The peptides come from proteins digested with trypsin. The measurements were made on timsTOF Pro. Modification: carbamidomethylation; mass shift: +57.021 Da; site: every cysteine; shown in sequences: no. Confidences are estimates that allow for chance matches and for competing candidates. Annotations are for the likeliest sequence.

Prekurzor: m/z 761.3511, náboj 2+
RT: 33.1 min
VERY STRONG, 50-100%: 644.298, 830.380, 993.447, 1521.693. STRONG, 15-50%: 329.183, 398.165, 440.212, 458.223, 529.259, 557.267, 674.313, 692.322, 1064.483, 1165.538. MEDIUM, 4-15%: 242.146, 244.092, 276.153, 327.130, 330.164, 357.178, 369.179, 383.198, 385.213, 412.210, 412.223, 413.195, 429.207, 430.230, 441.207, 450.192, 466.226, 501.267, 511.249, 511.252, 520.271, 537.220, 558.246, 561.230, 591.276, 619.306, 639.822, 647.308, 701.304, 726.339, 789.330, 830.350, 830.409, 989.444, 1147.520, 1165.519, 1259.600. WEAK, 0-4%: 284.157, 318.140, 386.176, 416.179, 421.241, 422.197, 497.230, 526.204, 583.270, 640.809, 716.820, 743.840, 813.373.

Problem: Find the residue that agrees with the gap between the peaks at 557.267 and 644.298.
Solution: The gap comes to 87.031. The residue that fits is serine (S), residue mass 87.032.

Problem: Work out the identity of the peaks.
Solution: p (1521.693) | y8 (993.447) | y7 (830.380) | y6 (644.298) | y9 (1064.483) | b7 (692.322) | b6 (529.259) | y5 (557.267) | b5 (458.223) | b5-18 (440.212) | a4 (329.183) | b7-18 (674.313) | b3 (244.092) | b6-18 (511.252) | y10 (1165.519) | y10-18 (1147.520) | a6 (501.267) | y2 (276.153) | b4 (357.178) | internal DLT (330.164) | a5 (430.230) | y13-18^2+ (716.820) | y10^2+ (583.270) | y8^2+ (497.230)

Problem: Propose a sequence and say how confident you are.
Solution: AGDLTAYWSGSHEK, very high, 99%

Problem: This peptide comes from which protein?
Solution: Cytochrome c1 (CCNA_00507, A0A0H3C704), residues 187 to 200.

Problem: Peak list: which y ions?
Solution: y2, y5, y6, y7, y8, y9 and y10.